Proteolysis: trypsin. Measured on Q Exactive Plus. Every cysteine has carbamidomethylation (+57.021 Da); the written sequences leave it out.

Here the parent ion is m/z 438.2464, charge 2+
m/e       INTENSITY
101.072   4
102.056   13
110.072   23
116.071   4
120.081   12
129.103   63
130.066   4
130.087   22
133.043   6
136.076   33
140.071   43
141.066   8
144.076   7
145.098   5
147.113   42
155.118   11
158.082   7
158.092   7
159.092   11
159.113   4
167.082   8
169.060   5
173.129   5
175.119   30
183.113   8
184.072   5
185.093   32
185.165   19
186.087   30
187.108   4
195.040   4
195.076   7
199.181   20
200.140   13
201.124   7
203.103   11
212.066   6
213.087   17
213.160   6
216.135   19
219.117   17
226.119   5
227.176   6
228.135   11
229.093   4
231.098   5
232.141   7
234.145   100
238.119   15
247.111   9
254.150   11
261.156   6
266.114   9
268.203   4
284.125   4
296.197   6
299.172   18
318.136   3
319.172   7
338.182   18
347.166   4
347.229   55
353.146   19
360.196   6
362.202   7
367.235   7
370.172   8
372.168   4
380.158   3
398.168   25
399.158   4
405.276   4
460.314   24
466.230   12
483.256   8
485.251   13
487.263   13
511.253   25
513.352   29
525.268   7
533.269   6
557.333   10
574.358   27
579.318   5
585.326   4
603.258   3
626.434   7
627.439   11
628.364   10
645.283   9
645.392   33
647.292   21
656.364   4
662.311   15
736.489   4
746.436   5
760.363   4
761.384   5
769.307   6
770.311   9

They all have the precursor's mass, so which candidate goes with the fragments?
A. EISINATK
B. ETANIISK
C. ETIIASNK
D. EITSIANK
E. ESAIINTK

B, ETANIISK. Matches (b and y ions) = 2 for A, 8 for B, 5 for C, 3 for D and 3 for E.

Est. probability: 0.99
Fragment matches: 147.113 [y1] | 234.145 [y2] | 347.229 [y3] | 460.314 [y4] | 574.358 [y5] | 645.392 [y6] | 746.436 [y7] | 231.098 [b2] | 129.103 [y1-H2O] | 130.087 [y1-NH3] | 216.135 [y2-H2O] | 557.333 [y5-NH3] | 628.364 [y6-NH3] | 213.087 [b2-H2O] | 284.125 [b3-H2O] | 398.168 [b4-H2O] | 511.253 [b5-H2O] | 102.056 [a1] | 203.103 [a2] | 299.172 [int ANI]